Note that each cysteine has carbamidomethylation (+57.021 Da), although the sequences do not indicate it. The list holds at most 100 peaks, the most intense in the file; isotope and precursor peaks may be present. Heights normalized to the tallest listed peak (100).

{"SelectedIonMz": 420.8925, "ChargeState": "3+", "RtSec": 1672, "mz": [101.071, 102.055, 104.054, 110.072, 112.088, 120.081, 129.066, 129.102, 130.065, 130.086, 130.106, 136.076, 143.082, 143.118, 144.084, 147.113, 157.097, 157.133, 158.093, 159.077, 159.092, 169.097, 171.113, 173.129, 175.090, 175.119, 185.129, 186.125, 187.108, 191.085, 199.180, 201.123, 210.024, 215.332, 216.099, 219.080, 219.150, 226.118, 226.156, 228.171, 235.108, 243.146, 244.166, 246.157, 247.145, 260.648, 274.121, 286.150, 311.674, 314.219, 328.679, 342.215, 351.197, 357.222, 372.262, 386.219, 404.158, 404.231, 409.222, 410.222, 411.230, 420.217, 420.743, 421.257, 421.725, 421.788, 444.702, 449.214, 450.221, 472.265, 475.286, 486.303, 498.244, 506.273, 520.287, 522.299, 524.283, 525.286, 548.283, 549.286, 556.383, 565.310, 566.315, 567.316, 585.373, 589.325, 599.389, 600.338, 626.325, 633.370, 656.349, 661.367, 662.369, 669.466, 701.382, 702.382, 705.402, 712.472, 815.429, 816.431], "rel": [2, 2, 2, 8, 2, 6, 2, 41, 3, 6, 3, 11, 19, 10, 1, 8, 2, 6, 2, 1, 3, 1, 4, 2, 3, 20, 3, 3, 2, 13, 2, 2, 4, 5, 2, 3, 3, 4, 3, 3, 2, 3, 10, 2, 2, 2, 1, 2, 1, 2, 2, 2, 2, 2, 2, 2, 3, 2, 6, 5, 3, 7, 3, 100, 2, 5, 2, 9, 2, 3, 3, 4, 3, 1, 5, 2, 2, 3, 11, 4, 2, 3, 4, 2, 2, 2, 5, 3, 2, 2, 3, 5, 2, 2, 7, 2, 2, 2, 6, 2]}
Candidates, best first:
  SMVKNPETNLK: fairly high, 90%
Modifications: none
Theoretical neutral mass: 1259.6544 Da
Error: +1.0 ppm
Backbone bonds with an ion: 6 of 10
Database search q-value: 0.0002
From protein: Glyceraldehyde-3-phosphate dehydrogenase (GAP, D7FSU9)
Organism: Ectocarpus siliculosus
Observed mass: 1259.656 Da
Peaks accounted for: 129.102 is y1-18 | 191.085 is a2 | 147.113 is y1 | 701.382 is y6 | 130.086 is y1-17 | 815.429 is y7 | 475.286 is y4 | 130.106 is y1-18 M+1 | 219.080 is b2 | 472.265 is y8^2 | 351.197 is y6^2 | 702.382 is y6 M+1 | 816.431 is y7 M+1 | 102.055 is immonium E | 104.054 is immonium M

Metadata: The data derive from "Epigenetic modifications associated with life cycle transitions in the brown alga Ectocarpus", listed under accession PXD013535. The sample originates from Ectocarpus siliculosus. Sample conditions: strain: Ec32; material: histones from isolated nuclei; extract: acid-extracted histones, SDS-PAGE gel band, protease digest. Proteolytic enzyme: trypsin. Tandem mass spectra were obtained on Q Exactive HF-X by means of HCD fragmentation.